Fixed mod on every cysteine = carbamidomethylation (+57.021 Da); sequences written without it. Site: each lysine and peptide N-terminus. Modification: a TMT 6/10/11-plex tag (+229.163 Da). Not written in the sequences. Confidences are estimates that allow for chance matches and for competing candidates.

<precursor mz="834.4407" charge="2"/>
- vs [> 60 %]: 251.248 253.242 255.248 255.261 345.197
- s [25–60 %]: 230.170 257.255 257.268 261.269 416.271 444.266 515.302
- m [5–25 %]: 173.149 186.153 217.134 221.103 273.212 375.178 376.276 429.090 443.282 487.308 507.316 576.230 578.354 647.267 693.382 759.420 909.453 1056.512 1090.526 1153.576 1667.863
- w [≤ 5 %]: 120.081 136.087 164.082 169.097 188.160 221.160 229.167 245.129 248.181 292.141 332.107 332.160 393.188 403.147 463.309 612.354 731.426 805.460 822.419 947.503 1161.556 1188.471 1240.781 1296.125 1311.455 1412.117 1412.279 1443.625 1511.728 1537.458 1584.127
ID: DVAPFSEDAMK [99%]
Modified residues: only the fixed ones; Formula: C68[13C]8H120N14[15N]2O23S; Theoretical neutral mass: 1666.8642 Da; Backbone bonds with an ion: 10 of 10; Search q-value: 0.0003; Neutral mass: 1666.867 Da; Order not shown by the fragments: none
Fragment matches: {"imm. F": 120.08, "intact tag": 230.17, "internal SED": 332.11, "internal PFS": 332.16, "b1": 345.20, "y1": 376.28, "internal SEDA": 403.15, "a2": 416.27, "b2": 444.27, "a3": 487.31, "y2": 507.32, "b3": 515.30, "internal PFSED": 576.23, "y3": 578.35, "b4": 612.35, "internal PFSEDA": 647.27, "y4": 693.38, "a5": 731.43, "b5": 759.42, "y5": 822.42, "y6": 909.45, "y7": 1056.51, "b8": 1090.53, "y8": 1153.58, "b9": 1161.56, "prec": 1667.86}

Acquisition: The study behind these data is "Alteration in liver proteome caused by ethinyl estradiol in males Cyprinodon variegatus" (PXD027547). The sample derives from Cyprinodon variegatus. Sample conditions: run type: fraction series; material: liver; sex: male; TMT mix: 5 ethinyl estradiol 100 ng/L pools and 5 solvent control (DMSO) pools; time: 7 days exposure. Protease used: trypsin. Acquisition instrument: LTQ Orbitrap Elite.